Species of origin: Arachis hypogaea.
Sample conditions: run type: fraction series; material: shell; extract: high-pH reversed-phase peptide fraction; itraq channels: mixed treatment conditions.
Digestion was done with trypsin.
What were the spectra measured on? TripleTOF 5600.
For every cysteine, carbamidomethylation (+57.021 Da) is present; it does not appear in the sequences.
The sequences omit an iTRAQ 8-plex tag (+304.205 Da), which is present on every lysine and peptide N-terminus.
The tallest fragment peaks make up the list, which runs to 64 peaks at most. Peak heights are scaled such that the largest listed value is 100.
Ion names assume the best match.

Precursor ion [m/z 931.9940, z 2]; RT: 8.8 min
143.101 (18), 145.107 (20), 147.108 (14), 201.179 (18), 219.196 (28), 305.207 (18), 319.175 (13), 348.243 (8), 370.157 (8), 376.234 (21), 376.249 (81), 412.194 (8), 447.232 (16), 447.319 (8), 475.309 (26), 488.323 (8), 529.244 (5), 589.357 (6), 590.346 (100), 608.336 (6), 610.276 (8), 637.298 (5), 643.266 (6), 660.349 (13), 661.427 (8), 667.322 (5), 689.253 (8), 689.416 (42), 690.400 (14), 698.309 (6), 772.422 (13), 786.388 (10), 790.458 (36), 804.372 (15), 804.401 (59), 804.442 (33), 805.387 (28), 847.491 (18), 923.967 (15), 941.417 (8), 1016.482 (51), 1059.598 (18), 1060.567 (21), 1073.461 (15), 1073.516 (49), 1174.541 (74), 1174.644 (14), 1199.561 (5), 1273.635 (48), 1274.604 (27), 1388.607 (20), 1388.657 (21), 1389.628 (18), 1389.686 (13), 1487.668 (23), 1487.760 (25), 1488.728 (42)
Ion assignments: 590.346 = b3, 376.249 = b1, 1174.541 = y12, 804.401 = y8, 1016.482 = y10, 1073.516 = y11, 1273.635 = y13, 689.416 = b4, 790.458 = b5, 475.309 = b2, 1388.657 = y14, 847.491 = b6, 447.232 = y4, 319.175 = y3, 660.349 = y6, 786.388 = y8-H2O, 447.319 = a2, 637.298 = y13 2+
Sequence: AVDVTGPDGSNVQGSR (high)
Mods: only the fixed ones
Elemental formula: C69[13C]7H127N24[15N]O29
Matched intensity: 53%
Bond coverage: 10 of 15
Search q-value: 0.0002
Source protein: Uncharacterized protein (Ahy_B03g067931, A0A445A8H5)
Position in protein: 64-79
Protein's organism: Arachis hypogaea
Observed mass: 1861.973 Da
Residues the ladder does not order: P7-D8, G9-S10, N11-V12, G14-R16